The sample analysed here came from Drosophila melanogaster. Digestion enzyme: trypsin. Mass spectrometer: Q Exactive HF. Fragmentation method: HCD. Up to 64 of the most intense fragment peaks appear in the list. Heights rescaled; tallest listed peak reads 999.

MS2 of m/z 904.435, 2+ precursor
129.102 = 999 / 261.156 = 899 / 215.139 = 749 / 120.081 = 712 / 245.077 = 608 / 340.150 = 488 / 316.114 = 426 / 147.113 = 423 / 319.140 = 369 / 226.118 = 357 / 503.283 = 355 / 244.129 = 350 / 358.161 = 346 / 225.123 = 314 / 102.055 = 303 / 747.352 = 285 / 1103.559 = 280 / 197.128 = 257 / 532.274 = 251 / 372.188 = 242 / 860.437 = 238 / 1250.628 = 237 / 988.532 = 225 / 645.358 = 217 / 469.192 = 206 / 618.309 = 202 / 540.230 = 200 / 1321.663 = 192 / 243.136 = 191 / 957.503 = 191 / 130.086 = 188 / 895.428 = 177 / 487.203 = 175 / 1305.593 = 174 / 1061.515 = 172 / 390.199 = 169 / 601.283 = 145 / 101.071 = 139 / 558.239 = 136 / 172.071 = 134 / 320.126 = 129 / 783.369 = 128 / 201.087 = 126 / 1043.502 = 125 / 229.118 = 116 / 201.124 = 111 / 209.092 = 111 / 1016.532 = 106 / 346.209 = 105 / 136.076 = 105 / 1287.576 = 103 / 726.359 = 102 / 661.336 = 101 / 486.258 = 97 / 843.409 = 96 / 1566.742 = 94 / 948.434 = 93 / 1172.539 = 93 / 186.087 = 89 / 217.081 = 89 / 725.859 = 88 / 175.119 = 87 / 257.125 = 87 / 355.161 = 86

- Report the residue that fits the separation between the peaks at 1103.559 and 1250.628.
  The gap is 147.069, which matches phenylalanine (F), residue mass 147.068.

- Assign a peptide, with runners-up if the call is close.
  ELDEAFDKIEDLENK
ID confidence: 99%

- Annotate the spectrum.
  {"129.102": "y1-H2O+", "261.156": "y2+", "215.139": "a2+", "120.081": "F immonium", "245.077": "DE internal", "340.150": "b3-H2O+", "316.114": "DEA internal", "147.113": "y1+", "503.283": "y4+", "244.129": "y2-NH3+", "358.161": "b3+", "225.123": "b2-H2O+", "102.055": "a1+", "747.352": "y6+", "1103.559": "y9+", "372.188": "y3-H2O+", "860.437": "y7+", "1250.628": "y10+", "988.532": "y8+", "469.192": "b4-H2O+", "618.309": "y5+", "540.230": "b5-H2O+", "1321.663": "y11+", "243.136": "b2+", "130.086": "y1-NH3+", "895.428": "precursor-H2O++", "487.203": "b4+", "1305.593": "b11+", "1061.515": "b9+", "390.199": "y3+", "601.283": "y5-NH3+", "558.239": "b5+", "783.369": "y13++", "201.087": "EA internal", "1043.502": "b9-H2O+", "229.118": "LD internal", "201.124": "LD-CO internal", "1287.576": "b11-H2O+", "726.359": "y12++ isotope", "661.336": "y11++", "486.258": "y4-NH3+", "843.409": "y7-NH3+", "948.434": "b8+", "1172.539": "b10-H2O+", "217.081": "DE-CO internal", "725.859": "y12++"}

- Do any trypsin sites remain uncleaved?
  Total missed: 1 (after K8).

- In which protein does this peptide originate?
  Myosin heavy chain, non-muscle (zip, Q99323), residues 1575 to 1589.

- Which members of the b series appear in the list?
  b2, b3, b4, b5, b8, b9 and b11.

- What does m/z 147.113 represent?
  That's y1+ at m/z 147.113, in other words the last residue (K), charge 1+.